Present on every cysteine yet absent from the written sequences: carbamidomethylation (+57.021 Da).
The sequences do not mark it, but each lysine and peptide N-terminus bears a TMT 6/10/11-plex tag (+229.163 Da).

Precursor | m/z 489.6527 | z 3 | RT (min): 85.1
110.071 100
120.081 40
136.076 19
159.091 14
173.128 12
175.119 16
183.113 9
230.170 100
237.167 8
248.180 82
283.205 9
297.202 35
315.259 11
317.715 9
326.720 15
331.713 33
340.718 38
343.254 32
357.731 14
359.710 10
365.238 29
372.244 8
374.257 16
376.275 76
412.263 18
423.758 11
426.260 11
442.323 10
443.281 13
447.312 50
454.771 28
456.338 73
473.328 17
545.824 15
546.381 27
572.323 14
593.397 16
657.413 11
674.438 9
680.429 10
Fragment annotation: 376.275 -> y1 +K | 447.312 -> y2 +A | 546.381 -> y3 +V | 674.438 -> y4 +Q | 343.254 -> b1 +L | 456.338 -> b2 +L | 593.397 -> b3 +H | 297.202 -> b3(2+) | 680.429 -> b4 +S | 340.718 -> b4(2+) | 657.413 -> y4-NH3 | 331.713 -> b4-H2O(2+) | 315.259 -> a1 | 110.071 -> immonium H | 230.170 -> cleaved tag
Best hit: LLHSLQVAK (secure, 99%)
Formula: C62[13C]8H121N15[15N]2O16; Calculated mass: 1465.9386 Da; Precursor mass error: -1.6 ppm; Explained intensity: 58%; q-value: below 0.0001; Precursor neutral mass: 1465.936 Da; Residues the ladder does not order: none

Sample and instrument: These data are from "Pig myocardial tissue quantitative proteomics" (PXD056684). Sample origin: Sus scrofa domesticus. The sample: strain: Large White; material: myocardial tissue. Proteins were subjected to digestion with trypsin. The spectra come from Orbitrap Fusion, and fragmentation was by HCD.